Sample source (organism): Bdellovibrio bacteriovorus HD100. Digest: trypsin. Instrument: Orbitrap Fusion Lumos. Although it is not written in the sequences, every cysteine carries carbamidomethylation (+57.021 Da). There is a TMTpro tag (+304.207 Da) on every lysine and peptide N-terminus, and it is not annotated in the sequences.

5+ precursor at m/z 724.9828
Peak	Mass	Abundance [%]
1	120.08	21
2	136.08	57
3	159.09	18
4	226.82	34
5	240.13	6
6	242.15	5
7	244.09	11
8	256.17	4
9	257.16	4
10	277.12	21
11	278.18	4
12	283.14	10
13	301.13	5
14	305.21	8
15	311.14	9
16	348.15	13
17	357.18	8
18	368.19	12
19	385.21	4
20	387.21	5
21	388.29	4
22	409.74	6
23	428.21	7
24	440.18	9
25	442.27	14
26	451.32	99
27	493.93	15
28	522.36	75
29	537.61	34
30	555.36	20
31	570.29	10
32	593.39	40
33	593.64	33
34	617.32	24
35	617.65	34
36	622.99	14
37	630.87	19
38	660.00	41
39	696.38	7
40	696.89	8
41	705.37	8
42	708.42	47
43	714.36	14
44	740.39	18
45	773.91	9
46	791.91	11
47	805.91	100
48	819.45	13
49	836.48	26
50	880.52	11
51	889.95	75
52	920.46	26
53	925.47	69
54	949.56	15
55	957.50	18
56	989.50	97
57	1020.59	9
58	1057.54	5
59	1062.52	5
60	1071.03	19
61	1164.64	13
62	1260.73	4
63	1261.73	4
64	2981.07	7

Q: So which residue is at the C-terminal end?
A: It is lysine (K).

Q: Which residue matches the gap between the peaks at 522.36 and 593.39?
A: That is a gap of 71.03, so it matches alanine (A) (residue mass 71.04).

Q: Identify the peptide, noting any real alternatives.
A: HLPLDFHPM(ox)AMPAAQYFEAIALQDAAK (prob. 95%)

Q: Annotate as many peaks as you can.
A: imm F (120.08); imm Y (136.08); internal PAA (240.13); internal LQ (242.15); internal QD (244.09); internal AIA (256.17); internal FE (277.12); b2(2+) (278.18); internal YF-CO (283.14); tag ion (305.21); internal YF (311.14); internal FEA (348.15); internal LQD (357.18); internal PAAQ (368.19); internal EAIA (385.21); y5-H2O(2+) (409.74); internal ALQD (428.21); internal YFE (440.18); b1 (442.27); y1 (451.32); b10(3+) (493.93); y2 (522.36); b11(3+) (537.61); b2 (555.36); y3 (593.39); b13(3+) (593.64); b14(3+) (617.32); b14(3+) M+1 (617.65); b15(3+) (660.00); y4 (708.42); b16(3+) (714.36); b10(2+) (740.39); b11(2+) (805.91); y5-NH3 (819.45); y5 (836.48); b5 (880.52); b13(2+) (889.95); b14(2+) (925.47); y6 (949.56); b15(2+) (989.50); y7 (1020.59); b16-NH3(2+) (1062.52); b16(2+) (1071.03); b7 (1164.64)

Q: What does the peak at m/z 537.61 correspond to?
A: m/z 537.61 represents b11(3+), namely the first 11 residues (HLPLDFHPMAM), charge 3+.